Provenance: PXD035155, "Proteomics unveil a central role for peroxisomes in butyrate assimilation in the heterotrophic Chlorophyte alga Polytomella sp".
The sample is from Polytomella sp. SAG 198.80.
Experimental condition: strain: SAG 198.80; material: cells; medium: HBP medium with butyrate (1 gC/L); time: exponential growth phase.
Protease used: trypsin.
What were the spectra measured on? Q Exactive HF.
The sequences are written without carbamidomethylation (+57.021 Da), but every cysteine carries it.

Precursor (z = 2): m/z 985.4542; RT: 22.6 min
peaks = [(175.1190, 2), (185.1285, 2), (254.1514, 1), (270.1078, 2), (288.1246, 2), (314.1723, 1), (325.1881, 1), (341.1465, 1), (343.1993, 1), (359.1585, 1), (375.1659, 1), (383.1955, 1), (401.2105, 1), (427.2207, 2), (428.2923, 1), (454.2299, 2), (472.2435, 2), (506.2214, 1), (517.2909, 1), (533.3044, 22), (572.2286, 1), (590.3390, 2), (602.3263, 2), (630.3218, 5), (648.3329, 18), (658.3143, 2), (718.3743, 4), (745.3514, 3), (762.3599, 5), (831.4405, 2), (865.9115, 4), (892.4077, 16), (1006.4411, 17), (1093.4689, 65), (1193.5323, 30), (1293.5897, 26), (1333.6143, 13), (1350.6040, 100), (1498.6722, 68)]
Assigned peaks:
175.1190	y1 +R
533.3044	y5
648.3329	y6 +N(deam)
892.4077	y8 +ED
1193.5323	y11 +VSD
1498.6722	y14 +FGT
185.1285	b2 +LA
314.1723	b3 +E
401.2105	b4 +S
472.2435	b5 +A
630.3218	y6-H2O
745.3514	y7-H2O
383.1955	b4-H2O
454.2299	b5-H2O
658.3143	b7-H2O
359.1585	int. AESA
Peptide matches:
- LAESAFGTVSDEDN(deam)STAVR 75%
- LAESAFGTVSDEDNSTAVR picked at isotope +1 5%
Deamidation and a 13C precursor both add about 1 Da.
Protein match: mitochondrial processing peptidase (PPAR00522_LOCUS13793, A0A7S0V6E6)